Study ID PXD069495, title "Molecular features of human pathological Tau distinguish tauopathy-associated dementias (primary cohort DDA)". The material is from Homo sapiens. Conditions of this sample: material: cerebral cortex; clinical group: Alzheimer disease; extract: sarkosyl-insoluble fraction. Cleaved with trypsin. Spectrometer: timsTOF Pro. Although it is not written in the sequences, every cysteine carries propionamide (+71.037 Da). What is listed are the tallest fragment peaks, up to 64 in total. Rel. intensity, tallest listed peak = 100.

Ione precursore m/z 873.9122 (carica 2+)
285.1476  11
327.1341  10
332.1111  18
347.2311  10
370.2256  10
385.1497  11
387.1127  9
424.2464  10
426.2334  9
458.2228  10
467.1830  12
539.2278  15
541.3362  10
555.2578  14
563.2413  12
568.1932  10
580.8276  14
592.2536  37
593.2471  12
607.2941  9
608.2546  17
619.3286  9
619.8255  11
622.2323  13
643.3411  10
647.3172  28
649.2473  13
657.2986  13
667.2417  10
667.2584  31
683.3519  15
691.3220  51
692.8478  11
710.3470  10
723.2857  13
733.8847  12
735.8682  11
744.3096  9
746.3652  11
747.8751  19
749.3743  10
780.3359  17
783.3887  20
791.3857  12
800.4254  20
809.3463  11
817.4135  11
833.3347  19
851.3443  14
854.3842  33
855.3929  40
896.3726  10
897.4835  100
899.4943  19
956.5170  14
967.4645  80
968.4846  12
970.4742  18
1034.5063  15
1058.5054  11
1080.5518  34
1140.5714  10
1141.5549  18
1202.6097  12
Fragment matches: 592.2536 = y5, 691.3220 = y6 +V, 854.3842 = y7 +Y, 967.4645 = y8 +I, 1080.5518 = y9 +I, 568.1932 = b5, 667.2584 = b6 +V, 780.3359 = b7 +I, 649.2473 = b6-H2O
Best hit: YSN[Deamidated]SDVIIYVGCGER (fairly confident)
Modified residues: deamidation on N3
Chemical formula: C75H115N19O27S
Theoretical neutral mass: 1745.7931 Da
Precursor error: +9.6 ppm
Intensity explained: 27%
Cleavages seen: 6 of 14
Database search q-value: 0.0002
From protein: V-type proton ATPase catalytic subunit A (ATP6V1A, P38606)
Location: 266-280
Organism: Homo sapiens
Neutral mass: 1745.810 Da
Residues whose order the peaks leave open: Y1-D5, G11-R15